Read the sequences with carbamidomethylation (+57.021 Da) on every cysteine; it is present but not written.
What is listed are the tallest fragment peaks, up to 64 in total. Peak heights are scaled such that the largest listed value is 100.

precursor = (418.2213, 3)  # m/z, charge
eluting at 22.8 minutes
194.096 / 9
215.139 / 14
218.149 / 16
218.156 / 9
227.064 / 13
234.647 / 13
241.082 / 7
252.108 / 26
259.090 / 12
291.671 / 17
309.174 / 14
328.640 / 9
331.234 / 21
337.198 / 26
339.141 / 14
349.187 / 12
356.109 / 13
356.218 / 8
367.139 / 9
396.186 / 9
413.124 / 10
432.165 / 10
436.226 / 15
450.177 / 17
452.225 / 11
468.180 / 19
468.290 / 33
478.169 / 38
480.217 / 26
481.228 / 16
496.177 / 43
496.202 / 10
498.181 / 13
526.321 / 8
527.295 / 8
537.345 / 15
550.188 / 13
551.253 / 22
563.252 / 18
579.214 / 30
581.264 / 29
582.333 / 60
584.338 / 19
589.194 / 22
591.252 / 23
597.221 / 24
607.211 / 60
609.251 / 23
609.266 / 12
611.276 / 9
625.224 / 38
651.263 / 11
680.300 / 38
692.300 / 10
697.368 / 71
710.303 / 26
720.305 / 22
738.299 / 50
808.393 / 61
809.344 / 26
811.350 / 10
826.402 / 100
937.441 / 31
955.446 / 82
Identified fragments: 218.149 = y2, 234.647 = y4^2, 252.108 = int GGH, 291.671 = y6^2, 331.234 = y3, 349.187 = y7^2, 356.218 = int LIE, 468.290 = y4, 582.333 = y6, 697.368 = y7, 808.393 = y8-H2O, 826.402 = y8, 937.441 = y9-H2O, 955.446 = y9
Leading candidate: ALIEEN[Deamidated]GGHIAK - confident
Monoisotopic mass: 1251.6459 Da
Mass error: -3.1 ppm
Backbone bonds with an ion: 7 of 11
Source protein: Small ribosomal subunit protein bS6 (rpsF, B8GVN6)
Residues: 28-39
Organism: Caulobacter vibrioides
Measured neutral mass: 1251.642 Da
Residues whose order the peaks leave open: A1-I3, A11-K12

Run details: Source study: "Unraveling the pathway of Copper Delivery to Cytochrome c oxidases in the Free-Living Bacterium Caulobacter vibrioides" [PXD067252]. The biological source of the sample is Caulobacter vibrioides NA1000. Conditions of this sample: strain: NA1000; material: whole cells. Enzyme used for proteolysis: trypsin. What were the spectra measured on? timsTOF Pro.